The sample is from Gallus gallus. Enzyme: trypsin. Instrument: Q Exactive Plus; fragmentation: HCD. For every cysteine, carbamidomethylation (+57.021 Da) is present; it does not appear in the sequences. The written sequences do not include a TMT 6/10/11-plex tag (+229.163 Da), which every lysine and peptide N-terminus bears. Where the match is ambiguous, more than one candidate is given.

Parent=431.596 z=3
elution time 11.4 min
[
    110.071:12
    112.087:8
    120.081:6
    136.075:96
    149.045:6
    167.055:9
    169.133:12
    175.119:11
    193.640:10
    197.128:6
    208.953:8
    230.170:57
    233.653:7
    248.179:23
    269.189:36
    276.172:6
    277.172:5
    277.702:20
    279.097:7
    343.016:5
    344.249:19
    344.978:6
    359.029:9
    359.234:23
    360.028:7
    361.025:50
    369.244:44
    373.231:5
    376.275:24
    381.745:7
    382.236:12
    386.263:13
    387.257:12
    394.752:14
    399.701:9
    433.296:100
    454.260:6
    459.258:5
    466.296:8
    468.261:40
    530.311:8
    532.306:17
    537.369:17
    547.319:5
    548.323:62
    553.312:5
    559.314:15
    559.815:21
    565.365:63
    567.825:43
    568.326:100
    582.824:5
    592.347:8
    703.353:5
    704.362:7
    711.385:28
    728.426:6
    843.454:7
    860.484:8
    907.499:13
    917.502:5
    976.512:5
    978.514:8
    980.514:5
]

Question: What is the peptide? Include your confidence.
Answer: RPVYDGK (0.99)

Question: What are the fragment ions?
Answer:
| m/z | ion |
|---|---|
| 433.296 | y2 |
| 136.075 | immonium Y |
| 565.365 | b3-NH3 |
| 548.323 | y3 |
| 230.170 | tag ion |
| 711.385 | y4 |
| 376.275 | y1 |
| 907.499 | y6 |
| 193.640 | b1++ |
| 530.311 | y3-H2O |
| 860.484 | b5 |
| 466.296 | b2-NH3 |
| 112.087 | immonium R-NH3 |
| 233.653 | b2-NH3++ |
| 843.454 | b5-NH3 |
| 454.260 | y6++ |
| 728.426 | b4-NH3 |
| 373.231 | b4++ |
| 459.258 | b6++ |
| 917.502 | b6 |

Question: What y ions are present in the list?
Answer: y1, y2, y3, y4 and y6.